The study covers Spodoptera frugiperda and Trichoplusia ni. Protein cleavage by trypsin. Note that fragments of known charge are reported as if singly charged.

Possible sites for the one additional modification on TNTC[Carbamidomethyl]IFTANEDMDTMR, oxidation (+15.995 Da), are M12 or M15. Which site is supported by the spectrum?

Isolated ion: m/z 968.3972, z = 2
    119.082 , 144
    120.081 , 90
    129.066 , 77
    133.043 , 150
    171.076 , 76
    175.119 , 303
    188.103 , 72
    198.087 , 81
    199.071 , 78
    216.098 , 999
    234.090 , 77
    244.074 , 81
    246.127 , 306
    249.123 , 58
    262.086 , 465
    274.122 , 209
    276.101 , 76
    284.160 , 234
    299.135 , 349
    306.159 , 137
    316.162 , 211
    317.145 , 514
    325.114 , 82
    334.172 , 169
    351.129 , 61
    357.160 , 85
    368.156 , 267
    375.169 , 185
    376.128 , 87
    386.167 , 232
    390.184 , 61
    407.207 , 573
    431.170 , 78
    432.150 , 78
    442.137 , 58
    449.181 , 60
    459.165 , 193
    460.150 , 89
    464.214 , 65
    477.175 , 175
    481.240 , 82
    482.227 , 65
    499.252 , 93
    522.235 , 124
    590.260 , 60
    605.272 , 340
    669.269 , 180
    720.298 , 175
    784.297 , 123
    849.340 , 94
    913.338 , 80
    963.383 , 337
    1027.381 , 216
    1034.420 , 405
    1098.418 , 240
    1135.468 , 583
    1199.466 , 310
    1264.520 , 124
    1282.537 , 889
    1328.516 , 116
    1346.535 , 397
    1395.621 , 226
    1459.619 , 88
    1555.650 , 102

Position of the modification: M12. Written out: TNTC[Carbamidomethyl]IFTANEDM[Oxidation]DTMR. What is seen for y2 at 306.159, y3 at 407.207 and y4 at 522.235 fits M12 and does not fit M15.

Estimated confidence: 99%
What each peak is: 216.10 = b2; 1282.54 = y11-CH4SO; 1135.47 = b10-NH3; 407.21 = y3; 317.15 = b3; 262.09 = internal-TC[Carbamidomethyl]; 1034.42 = y9-CH4SO; 1346.54 = y11; 299.14 = b3-H2O; 605.27 = y5-CH4SO; 963.38 = y8-CH4SO; 1199.47 = y10; 246.13 = internal-C[Carbamidomethyl]I-CO; 175.12 = y1; 1098.42 = y9; 1395.62 = y12-CH4SO; 1027.38 = y8; 274.12 = internal-C[Carbamidomethyl]I; 459.17 = b4-H2O; 375.17 = internal-TC[Carbamidomethyl]I; 669.27 = y5; 477.18 = b4; 720.30 = b6-NH3; 133.04 = imm. C(cam); 306.16 = y2; 522.24 = y4; 784.30 = y6; 1328.52 = y11-H2O; 1555.65 = y13-CH4SO; 849.34 = y7-CH4SO; 120.08 = imm. F; 460.15 = b4-NH3; 1459.62 = y12; 376.13 = internal-NTC[Carbamidomethyl]; 357.16 = internal-TC[Carbamidomethyl]I-H2O; 198.09 = b2-H2O; 244.07 = internal-TC[Carbamidomethyl]-H2O; 913.34 = y7; 199.07 = b2-NH3; 234.09 = internal-TC[Carbamidomethyl]-CO; 188.10 = a2; 390.18 = y3-NH3; 590.26 = b5; 449.18 = a4; 249.12 = internal-FT